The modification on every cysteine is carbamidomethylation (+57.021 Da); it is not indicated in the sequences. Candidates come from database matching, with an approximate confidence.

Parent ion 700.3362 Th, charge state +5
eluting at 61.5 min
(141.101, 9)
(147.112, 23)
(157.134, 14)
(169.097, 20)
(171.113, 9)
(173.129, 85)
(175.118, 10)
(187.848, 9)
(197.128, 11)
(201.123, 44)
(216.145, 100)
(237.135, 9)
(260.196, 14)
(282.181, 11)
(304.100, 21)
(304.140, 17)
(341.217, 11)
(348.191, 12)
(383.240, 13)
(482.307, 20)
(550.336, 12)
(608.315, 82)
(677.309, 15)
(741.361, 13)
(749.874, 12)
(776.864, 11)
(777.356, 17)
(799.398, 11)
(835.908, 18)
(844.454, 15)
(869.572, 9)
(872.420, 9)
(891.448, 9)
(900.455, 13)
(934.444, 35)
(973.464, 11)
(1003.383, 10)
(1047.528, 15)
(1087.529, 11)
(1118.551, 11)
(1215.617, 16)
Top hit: SLFPSHPHSAYEQAFQGDESVRIDAMDVHVK
Reliability: 90%
Modifications: none
Mass error: -0.7 ppm
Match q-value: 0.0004
Residues the ladder does not order: S1-L2, P4-E12, Q13-A14, F15-Q16, G17-D18, E19-D24, A25-D27, H29-V30
Fragment annotation:
(141.101, 9) [none]
(147.112, 23) [y1]
(157.134, 14) [none]
(169.097, 20) [none]
(171.113, 9) [none]
(173.129, 85) [a2]
(175.118, 10) [none]
(187.848, 9) [none]
(197.128, 11) [none]
(201.123, 44) [b2]
(216.145, 100) [none]
(237.135, 9) [none]
(260.196, 14) [none]
(282.181, 11) [none]
(304.100, 21) [none]
(304.140, 17) [none]
(341.217, 11) [none]
(348.191, 12) [b3]
(383.240, 13) [y3]
(482.307, 20) [y4]
(550.336, 12) [none]
(608.315, 82) [none]
(677.309, 15) [b12++]
(741.361, 13) [y13-NH3++]
(749.874, 12) [y13++]
(776.864, 11) [b14++]
(777.356, 17) [none]
(799.398, 11) [y7]
(835.908, 18) [y15++]
(844.454, 15) [none]
(869.572, 9) [none]
(872.420, 9) [none]
(891.448, 9) [none]
(900.455, 13) [none]
(934.444, 35) [none]
(973.464, 11) [y17++]
(1003.383, 10) [none]
(1047.528, 15) [none]
(1087.529, 11) [none]
(1118.551, 11) [none]
(1215.617, 16) [none]

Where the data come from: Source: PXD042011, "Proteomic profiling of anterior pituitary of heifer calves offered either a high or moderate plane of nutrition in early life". The sample was sourced from Bos taurus. Sample details: material: anterior pituitary; time: 21 weeks of age. The enzyme used for digestion was trypsin. Run on Q Exactive HF, fragmented with HCD.